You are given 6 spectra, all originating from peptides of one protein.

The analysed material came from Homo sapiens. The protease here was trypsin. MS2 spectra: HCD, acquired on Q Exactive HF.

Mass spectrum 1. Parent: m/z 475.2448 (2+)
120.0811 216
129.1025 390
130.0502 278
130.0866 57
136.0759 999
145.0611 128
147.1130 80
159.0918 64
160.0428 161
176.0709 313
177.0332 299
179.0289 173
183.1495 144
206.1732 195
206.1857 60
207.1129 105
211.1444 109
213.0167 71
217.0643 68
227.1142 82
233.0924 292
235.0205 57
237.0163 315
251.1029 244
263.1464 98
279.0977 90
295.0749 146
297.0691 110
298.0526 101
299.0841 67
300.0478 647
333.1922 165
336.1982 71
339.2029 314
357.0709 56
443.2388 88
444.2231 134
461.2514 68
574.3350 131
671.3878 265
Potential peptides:
  YDPLQWK, confident, 99%
Assignments:
m/z 129.1025: y1-H2O
m/z 130.0866: y1-NH3
m/z 136.0759: Imm-Y
m/z 147.1130: y1
m/z 159.0918: Imm-W
m/z 251.1029: a2
m/z 279.0977: b2
m/z 333.1922: y2
m/z 336.1982: y5(2+)
m/z 339.2029: internal-PLQ
m/z 443.2388: y3-H2O
m/z 444.2231: y3-NH3
m/z 461.2514: y3
m/z 574.3350: y4
m/z 671.3878: y5

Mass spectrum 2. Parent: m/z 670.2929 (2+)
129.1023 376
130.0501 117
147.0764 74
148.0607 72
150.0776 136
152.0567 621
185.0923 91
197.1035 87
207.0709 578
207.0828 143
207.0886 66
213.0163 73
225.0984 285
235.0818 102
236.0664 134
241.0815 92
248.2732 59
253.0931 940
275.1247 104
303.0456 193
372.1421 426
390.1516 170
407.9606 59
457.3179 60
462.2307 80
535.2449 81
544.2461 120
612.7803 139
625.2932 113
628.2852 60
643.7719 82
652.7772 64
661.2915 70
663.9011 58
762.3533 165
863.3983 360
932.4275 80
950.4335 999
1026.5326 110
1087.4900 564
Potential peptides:
  DHHSTHYRASE, confident, 99%
Assignments:
m/z 130.0501: y1-H2O
m/z 148.0607: y1
m/z 225.0984: a2
m/z 235.0818: b2-H2O
m/z 253.0931: b2
m/z 275.1247: internal-HH
m/z 372.1421: b3-H2O
m/z 390.1516: b3
m/z 462.2307: y4
m/z 535.2449: y9-H2O(2+)
m/z 544.2461: y9(2+)
m/z 612.7803: y10(2+)
m/z 625.2932: y5
m/z 661.2915: precursor-H2O(2+)
m/z 762.3533: y6
m/z 863.3983: y7
m/z 932.4275: y8-H2O
m/z 950.4335: y8
m/z 1087.4900: y9

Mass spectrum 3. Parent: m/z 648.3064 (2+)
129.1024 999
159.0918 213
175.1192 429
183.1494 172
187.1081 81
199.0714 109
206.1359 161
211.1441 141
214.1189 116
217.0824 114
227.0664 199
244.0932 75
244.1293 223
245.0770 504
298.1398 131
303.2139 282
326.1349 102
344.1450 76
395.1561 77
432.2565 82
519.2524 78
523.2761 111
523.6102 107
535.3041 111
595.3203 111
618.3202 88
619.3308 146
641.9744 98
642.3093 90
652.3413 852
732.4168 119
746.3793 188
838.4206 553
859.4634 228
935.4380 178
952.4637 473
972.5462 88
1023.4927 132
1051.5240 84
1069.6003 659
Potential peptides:
  EDVNWGYEKR, confident, 99%
Assignments:
m/z 159.0918: Imm-W
m/z 175.1192: y1
m/z 214.1189: internal-VN
m/z 217.0824: a2
m/z 227.0664: b2-H2O
m/z 245.0770: b2
m/z 303.2139: y2
m/z 326.1349: b3-H2O
m/z 344.1450: b3
m/z 432.2565: y3
m/z 595.3203: y4
m/z 652.3413: y5
m/z 838.4206: y6
m/z 935.4380: y7-NH3
m/z 952.4637: y7
m/z 1051.5240: y8

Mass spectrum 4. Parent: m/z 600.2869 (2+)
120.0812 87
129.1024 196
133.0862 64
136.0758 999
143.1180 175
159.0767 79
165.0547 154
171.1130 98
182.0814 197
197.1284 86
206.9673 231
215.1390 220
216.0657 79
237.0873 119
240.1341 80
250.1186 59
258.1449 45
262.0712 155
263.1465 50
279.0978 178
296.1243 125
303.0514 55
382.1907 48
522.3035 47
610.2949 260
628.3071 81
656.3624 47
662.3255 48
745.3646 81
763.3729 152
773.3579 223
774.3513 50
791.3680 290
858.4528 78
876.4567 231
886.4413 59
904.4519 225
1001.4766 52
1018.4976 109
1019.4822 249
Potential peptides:
  ELDRNYLNY, probable, 90%
Assignments:
m/z 136.0758: Imm-Y
m/z 182.0814: y1
m/z 215.1390: a2
m/z 279.0978: y2-NH3
m/z 296.1243: y2
m/z 610.2949: b5-H2O
m/z 628.3071: b5
m/z 763.3729: a6
m/z 773.3579: b6-H2O
m/z 791.3680: b6
m/z 876.4567: a7
m/z 886.4413: b7-H2O
m/z 904.4519: b7
m/z 1001.4766: b8-NH3
m/z 1018.4976: b8

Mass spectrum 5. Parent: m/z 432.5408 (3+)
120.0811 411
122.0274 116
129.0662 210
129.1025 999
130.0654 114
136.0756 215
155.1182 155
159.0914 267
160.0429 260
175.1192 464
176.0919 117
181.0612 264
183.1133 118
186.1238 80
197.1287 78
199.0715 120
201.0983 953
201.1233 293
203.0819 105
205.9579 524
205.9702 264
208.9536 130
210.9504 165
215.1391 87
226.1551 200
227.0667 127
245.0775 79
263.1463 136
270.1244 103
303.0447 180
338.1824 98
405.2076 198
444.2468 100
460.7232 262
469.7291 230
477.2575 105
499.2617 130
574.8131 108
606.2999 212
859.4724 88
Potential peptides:
  EDLEWERYR, confident, 99%
Assignments:
m/z 136.0756: Imm-Y
m/z 159.0914: Imm-W
m/z 175.1192: y1
m/z 227.0667: b2-H2O
m/z 245.0775: b2
m/z 338.1824: y2
m/z 405.2076: y5(2+)
m/z 460.7232: y6-H2O(2+)
m/z 469.7291: y6(2+)
m/z 477.2575: y3-NH3
m/z 606.2999: y4-NH3

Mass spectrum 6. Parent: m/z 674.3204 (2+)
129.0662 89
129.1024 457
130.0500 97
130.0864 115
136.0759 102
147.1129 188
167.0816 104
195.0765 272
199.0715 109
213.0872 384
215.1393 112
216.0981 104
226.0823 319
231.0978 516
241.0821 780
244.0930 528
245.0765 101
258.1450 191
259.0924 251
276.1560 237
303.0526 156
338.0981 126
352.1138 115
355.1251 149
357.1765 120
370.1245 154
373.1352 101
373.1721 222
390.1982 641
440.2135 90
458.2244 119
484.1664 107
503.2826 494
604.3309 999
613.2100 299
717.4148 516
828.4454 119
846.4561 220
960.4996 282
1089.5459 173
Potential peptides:
  EEENELTLNEK, confident, 99%
Assignments:
m/z 129.1024: y1-H2O
m/z 130.0864: y1-NH3
m/z 147.1129: y1
m/z 215.1393: internal-LT
m/z 216.0981: internal-EN-CO
m/z 226.0823: internal-EN-H2O
m/z 231.0978: a2
m/z 241.0821: b2-H2O
m/z 244.0930: internal-EN
m/z 258.1450: y2-H2O
m/z 259.0924: b2
m/z 276.1560: y2
m/z 355.1251: internal-EEN-H2O
m/z 357.1765: internal-NEL
m/z 370.1245: b3-H2O
m/z 373.1352: internal-EEN
m/z 373.1721: y3-NH3
m/z 390.1982: y3
m/z 458.2244: internal-NELT
m/z 484.1664: b4-H2O
m/z 503.2826: y4
m/z 604.3309: y5
m/z 613.2100: b5-H2O
m/z 717.4148: y6
m/z 828.4454: y7-H2O
m/z 846.4561: y7
m/z 960.4996: y8
m/z 1089.5459: y9

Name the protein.
Secretogranin-1 (CHGB, P05060).

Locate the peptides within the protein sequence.
DHHSTHYRASE (326-336), EDLEWERYR (355-363), ELDRNYLNY (466-474), YDPLQWK (526-532), EEENELTLNEK (550-560), EDVNWGYEKR (578-587).

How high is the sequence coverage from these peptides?
The peptides include 57 of the 677 residues of the protein (8%).